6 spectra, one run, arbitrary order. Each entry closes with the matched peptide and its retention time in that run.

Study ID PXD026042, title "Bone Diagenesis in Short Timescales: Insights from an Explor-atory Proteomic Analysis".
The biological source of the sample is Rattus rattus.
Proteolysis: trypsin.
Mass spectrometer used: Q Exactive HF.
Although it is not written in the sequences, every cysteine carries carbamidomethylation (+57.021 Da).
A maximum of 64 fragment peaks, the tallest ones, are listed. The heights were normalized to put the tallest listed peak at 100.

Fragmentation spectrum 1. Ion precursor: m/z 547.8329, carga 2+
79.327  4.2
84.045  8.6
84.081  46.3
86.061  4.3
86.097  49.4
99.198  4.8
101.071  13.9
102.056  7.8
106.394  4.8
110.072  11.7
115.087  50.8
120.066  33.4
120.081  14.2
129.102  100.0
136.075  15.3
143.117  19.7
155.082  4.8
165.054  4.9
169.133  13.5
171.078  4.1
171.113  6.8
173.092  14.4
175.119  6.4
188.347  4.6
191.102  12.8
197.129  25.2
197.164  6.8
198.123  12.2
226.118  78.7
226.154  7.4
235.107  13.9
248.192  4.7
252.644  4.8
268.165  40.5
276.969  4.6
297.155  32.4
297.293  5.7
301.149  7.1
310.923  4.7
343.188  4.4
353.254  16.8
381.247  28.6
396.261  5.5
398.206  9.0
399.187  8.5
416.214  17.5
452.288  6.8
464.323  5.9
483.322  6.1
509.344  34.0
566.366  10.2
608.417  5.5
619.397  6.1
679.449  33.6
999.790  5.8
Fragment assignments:
- 120.066: y1 +T
- 191.102: y2 +A
- 416.214: y4 +PQ
- 171.113: b2 +AV
- 396.261: b4 +KP
- 566.366: b6 +VA
- 679.449: b7 +L
- 102.056: y1-H2O
- 173.092: y2-H2O
- 301.149: y3-H2O
- 398.206: y4-H2O
- 399.187: y4-NH3
- 143.117: a2
- 268.165: internal PVA
- 297.155: internal PQA
- 381.247: internal PVAL
- 84.045: immonium Q-NH3
- 84.081: immonium K-NH3
- 86.097: immonium L/I
- 101.071: immonium Q
Top hit: AVKPVALPQAT (prob. 0.99)
RT: 33.9 min

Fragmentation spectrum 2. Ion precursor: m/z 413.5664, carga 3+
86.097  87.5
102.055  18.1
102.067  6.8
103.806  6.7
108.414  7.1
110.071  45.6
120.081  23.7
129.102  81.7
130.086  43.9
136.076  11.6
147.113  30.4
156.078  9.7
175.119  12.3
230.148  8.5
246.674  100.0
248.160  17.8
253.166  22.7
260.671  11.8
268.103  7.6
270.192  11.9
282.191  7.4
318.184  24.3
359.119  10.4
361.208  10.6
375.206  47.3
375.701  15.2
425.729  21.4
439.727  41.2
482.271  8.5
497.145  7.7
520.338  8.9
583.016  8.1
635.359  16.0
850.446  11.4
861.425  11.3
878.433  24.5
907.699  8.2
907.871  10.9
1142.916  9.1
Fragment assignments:
- 147.113: y1 +K
- 248.160: y2 +T
- 270.192: b2 +LR
- 520.338: b4 +LH
- 260.671: b4^2
- 635.359: b5 +D
- 318.184: b5^2
- 375.206: b6^2 +N
- 439.727: b7^2 +E
- 129.102: y1-H2O
- 130.086: y1-NH3
- 230.148: y2-H2O
- 253.166: b2-NH3
- 861.425: b7-NH3
- 359.119: internal DNE
- 86.097: immonium L/I
- 102.055: immonium E
- 110.071: immonium H
Top hit: LRLHDNEITK (prob. 0.99)
RT: 17.5 min

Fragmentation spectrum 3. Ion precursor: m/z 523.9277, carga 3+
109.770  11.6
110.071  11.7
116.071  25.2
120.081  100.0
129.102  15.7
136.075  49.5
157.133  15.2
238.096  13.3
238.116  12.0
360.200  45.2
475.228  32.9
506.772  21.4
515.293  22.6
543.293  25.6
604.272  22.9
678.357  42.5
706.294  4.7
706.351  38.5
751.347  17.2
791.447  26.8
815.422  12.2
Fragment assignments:
- 360.200: y3 +GQR
- 475.228: y4 +N[Deamidated]
- 238.116: y4^2
- 604.272: y5 +E
- 751.347: y6 +F
- 543.293: b5
- 706.351: b6 +Y
- 515.293: a5
- 678.357: a6
- 120.081: immonium F
- 136.075: immonium Y
Top hit: RSEGLYLFEN[Deamidated]GQR (prob. 0.98)
RT: 41.4 min

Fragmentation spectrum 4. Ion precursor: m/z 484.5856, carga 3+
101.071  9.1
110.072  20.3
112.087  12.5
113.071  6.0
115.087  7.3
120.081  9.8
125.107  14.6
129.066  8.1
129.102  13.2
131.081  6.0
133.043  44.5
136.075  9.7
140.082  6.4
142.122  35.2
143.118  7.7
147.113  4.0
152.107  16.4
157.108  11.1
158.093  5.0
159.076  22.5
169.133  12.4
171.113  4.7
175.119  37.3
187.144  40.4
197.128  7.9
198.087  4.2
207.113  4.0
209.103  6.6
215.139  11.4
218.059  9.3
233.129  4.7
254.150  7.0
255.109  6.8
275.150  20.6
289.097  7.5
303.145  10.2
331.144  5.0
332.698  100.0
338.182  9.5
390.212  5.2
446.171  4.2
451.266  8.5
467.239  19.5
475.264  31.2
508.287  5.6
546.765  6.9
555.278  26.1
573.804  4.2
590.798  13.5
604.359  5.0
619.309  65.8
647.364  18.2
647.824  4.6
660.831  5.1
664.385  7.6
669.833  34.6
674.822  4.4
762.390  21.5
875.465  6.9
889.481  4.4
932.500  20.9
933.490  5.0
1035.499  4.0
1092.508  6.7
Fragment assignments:
- 175.119: y1 +R
- 338.182: y2 +Y
- 451.266: y3 +I
- 664.385: y5 +GR
- 332.698: y5^2
- 390.212: y6^2 +N[Deamidated]
- 475.264: y8^2 +GL
- 555.278: y9^2 +C
- 590.798: y10^2 +A
- 619.309: y11^2 +G
- 669.833: y12^2 +T
- 215.139: b2 +LT
- 157.108: y1-H2O
- 158.093: y1-NH3
- 647.364: y5-NH3
- 762.390: y6-NH3
- 875.465: y7-NH3
- 932.500: y8-NH3
- 546.765: y9-NH3^2
- 660.831: y12-H2O^2
- 197.128: b2-H2O
- 254.150: b3-H2O
- 187.144: a2
- 101.071: internal GA-CO
- 129.066: internal GA
- 131.081: internal TG-CO
- 143.118: internal GL-CO
- 159.076: internal TG
- 171.113: internal GL
- 218.059: internal CG
- 289.097: internal GAC
- 331.144: internal CGL
- 446.171: internal CGLN[Deamidated]
- 112.087: immonium R-NH3
- 133.043: immonium C(cam)
- 136.075: immonium Y
Top hit: LTGACGLN[Deamidated]GRIYR (prob. 0.99)
RT: 31.9 min

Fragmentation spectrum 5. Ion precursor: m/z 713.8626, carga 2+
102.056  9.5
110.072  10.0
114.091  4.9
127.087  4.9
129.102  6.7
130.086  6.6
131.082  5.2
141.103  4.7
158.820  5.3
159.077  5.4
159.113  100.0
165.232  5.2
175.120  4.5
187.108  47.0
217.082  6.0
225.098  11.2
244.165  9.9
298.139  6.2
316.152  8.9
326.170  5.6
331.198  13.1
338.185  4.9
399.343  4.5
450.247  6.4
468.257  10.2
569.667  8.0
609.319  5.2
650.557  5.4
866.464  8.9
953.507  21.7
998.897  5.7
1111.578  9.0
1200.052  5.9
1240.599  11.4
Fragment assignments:
- 244.165: y2 +PK
- 331.198: y3 +S
- 468.257: y4 +H
- 866.464: y8
- 953.507: y9 +S
- 1111.578: y11 +SA
- 187.108: b2 +SV
- 316.152: b3 +E
- 129.102: y1-H2O
- 130.086: y1-NH3
- 450.247: y4-H2O
- 298.139: b3-H2O
- 159.113: a2
- 131.082: internal SA-CO
- 159.077: internal SA
- 217.082: internal ES
- 225.098: internal HS
- 338.185: internal LHS
- 102.056: immonium E
- 110.072: immonium H
Top hit: SVESASGEVLHSPK (prob. 0.99)
RT: 24.3 min

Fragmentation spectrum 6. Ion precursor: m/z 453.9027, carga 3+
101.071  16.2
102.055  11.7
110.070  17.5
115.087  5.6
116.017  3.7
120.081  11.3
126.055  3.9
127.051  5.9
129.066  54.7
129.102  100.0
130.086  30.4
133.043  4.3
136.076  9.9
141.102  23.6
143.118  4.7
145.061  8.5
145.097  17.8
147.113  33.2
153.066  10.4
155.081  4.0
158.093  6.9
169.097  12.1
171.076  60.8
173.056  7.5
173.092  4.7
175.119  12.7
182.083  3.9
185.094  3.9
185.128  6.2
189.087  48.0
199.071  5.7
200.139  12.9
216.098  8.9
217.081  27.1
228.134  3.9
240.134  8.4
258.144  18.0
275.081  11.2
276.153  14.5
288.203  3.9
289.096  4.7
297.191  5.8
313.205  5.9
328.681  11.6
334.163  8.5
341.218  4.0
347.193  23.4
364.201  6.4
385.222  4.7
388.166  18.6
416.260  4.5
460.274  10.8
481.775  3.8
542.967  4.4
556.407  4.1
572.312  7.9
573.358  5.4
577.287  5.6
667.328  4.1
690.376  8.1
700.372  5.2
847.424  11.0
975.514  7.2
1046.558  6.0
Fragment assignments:
- 147.113: y1 +K
- 276.153: y2 +E
- 347.193: y3 +A
- 460.274: y4 +L
- 573.358: y5 +L
- 847.424: y7 +CN
- 975.514: y8 +K
- 1046.558: y9 +A
- 572.312: y10^2 +P
- 217.081: b2 +TD
- 129.102: y1-H2O
- 130.086: y1-NH3
- 258.144: y2-H2O
- 199.071: b2-H2O
- 189.087: a2
- 297.191: internal PAK
- 341.218: internal NLL
- 388.166: internal CNL
- 102.055: immonium E
- 133.043: immonium C(cam)
Top hit: TDPAKCNLLAEK (prob. 0.99)
RT: 25.1 min